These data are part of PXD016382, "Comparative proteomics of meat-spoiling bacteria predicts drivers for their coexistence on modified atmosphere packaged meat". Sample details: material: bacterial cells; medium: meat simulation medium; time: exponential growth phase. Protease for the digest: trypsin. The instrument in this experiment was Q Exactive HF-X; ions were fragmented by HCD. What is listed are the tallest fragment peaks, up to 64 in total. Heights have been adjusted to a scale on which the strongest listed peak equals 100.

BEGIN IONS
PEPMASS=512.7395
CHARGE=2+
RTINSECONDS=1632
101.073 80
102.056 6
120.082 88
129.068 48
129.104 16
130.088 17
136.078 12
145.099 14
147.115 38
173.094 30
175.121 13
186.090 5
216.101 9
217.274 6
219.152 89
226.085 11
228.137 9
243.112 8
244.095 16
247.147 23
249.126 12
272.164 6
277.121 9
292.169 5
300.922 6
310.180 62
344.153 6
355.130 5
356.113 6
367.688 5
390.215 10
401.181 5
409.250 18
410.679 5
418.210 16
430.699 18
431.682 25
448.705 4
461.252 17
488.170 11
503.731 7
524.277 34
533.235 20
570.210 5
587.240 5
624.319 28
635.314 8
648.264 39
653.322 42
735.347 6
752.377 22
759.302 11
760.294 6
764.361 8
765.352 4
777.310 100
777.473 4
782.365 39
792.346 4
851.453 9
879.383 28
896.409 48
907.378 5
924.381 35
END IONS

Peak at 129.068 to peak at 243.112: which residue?
Gap 114.044: asparagine (N), residue mass 114.043.

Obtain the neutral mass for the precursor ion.
Multiplying (m/z − 1.00728) by 2 gives a neutral mass of 1023.464 Da.

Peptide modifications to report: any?
None to report.

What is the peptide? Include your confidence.
GANEEDVYK [0.99]

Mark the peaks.
101.073: a2, 102.056: immonium E, 129.068: b2, 129.104: y1-H2O, 130.088: y1-NH3, 136.078: immonium Y, 147.115: y1, 226.085: b3-NH3, 243.112: b3, 292.169: y2-H2O, 310.180: y2, 355.130: b4-NH3, 409.250: y3, 448.705: y7++, 488.170: int(NEED), 503.731: precursor-H2O++, 524.277: y4, 635.314: y5-H2O, 653.322: y5, 764.361: y6-H2O, 782.365: y6, 879.383: y7-NH3, 896.409: y7
Likely also present: VFEDDNER/2 at m/z 512.23, with 175.121: y1, 247.147: b2, 418.210: y3, 533.235: y4, 648.264: y5, 777.310: y6, 924.381: y7